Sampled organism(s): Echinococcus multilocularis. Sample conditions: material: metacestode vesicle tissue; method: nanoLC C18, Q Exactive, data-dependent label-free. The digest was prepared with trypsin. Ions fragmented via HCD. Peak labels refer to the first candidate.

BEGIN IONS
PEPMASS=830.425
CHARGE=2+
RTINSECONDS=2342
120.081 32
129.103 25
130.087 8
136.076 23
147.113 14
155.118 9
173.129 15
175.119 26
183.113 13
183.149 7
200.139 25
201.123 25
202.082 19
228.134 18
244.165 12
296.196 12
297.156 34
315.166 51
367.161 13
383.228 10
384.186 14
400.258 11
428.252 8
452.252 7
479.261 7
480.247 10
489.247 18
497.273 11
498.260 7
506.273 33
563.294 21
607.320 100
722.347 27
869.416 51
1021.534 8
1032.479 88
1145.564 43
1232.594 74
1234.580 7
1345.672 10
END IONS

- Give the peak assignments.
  {"175.12": "y1", "506.27": "y4", "607.32": "y5", "722.35": "y6", "869.42": "y7", "1032.48": "y8", "1145.56": "y9", "1232.59": "y10", "1345.67": "y11", "201.12": "b2", "315.17": "b3", "428.25": "b4", "489.25": "y4-NH3", "183.11": "b2-H2O", "297.16": "b3-H2O", "497.27": "b5-H2O", "498.26": "b5-NH3", "173.13": "a2", "400.26": "a4", "200.14": "NL-CO internal", "202.08": "SN internal", "228.13": "NL internal", "120.08": "immonium F", "136.08": "immonium Y"}

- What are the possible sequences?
    LSNLSLYFDTPYAR - very strong, 99%

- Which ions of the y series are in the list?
  y1, y4, y5, y6, y7, y8, y9, y10 and y11.

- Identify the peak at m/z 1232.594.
  Peak m/z 1232.594 -> y10: the last 10 residues (SLYFDTPYAR), charge 1+.

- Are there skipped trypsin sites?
  The peptide contains none.